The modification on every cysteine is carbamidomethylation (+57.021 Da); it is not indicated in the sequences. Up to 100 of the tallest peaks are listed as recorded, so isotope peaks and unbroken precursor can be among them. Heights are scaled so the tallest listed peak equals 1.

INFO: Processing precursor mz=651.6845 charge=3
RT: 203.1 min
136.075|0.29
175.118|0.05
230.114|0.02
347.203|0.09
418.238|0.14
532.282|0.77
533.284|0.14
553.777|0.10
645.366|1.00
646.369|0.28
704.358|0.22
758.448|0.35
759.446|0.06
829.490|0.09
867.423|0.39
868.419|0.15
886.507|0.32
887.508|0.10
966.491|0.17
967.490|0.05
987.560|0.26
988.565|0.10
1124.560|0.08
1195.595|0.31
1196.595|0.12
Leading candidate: KLADEFYVTGAIINAATR (99%)
Calculated mass: 1952.0367 Da
Precursor error: -2.6 ppm
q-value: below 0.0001
Protein: Tetratricopeptide repeat protein (PP_1787, Q88LY9)
Protein's organism: Pseudomonas putida
Explained peaks: y6 = 645.366, y5 = 532.282, b7 = 867.423, y7 = 758.448, y9 = 886.507, b11 = 1195.595, imm Y = 136.075, y6 13C = 646.369, y10 = 987.560, b6 = 704.358, b8 = 966.491, b7 13C = 868.419, y4 = 418.238, y5 13C = 533.284, b11 13C = 1196.595, y9 13C = 887.508, y10 13C = 988.565, b10-H2O++ = 553.777, y8 = 829.490, y3 = 347.203, b10 = 1124.560, y7 13C = 759.446, b8 13C = 967.490, y1 = 175.118, internal TGA = 230.114

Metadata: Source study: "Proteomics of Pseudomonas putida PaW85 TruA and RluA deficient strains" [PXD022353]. Biological source: Pseudomonas putida KT2440. Sample conditions: strain: PaW85 (KT2440 isogenic); material: whole cells; genotype: rluA deletion; medium: M9 glucose + casamino acids; time: mid-log phase. enzyme=trypsin. The instrument was LTQ Orbitrap XL.